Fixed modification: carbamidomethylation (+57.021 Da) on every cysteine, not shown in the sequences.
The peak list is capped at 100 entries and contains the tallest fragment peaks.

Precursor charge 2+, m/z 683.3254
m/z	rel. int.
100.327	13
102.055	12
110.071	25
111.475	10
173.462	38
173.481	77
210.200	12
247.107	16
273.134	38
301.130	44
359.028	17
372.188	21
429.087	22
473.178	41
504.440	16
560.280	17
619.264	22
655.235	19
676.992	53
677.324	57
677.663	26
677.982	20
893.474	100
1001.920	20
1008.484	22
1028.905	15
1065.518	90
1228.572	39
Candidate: HYGDPTFASSGVK
Confidence: 90%
Elemental formula: C61H88N16O20; Calculated mass: 1364.6361 Da; Precursor mass error: +0.1 ppm; From protein: Plasma membrane ATPase (SJAG_01669, B6JYK8); Protein positions: 238-250; Organism: Schizosaccharomyces japonicus; Order taken from the database: P5-K13
Explained peaks:
y9 893.474
y11 1065.518
b2 301.130
b4 473.178
y12 1228.572
a2 273.134
immonium H 110.071
y10 1008.484

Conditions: The sample analysed here came from Schizosaccharomyces japonicus. Experimental condition: material: vegetative cells; genotype: Pab2-TurboID fusion; treatment: bait: Pab2-TurboID proximity labeling; extract: streptavidin enrichment of biotinylated proteins. Enzyme: trypsin. Fragmentation: HCD; instrument: Orbitrap Fusion.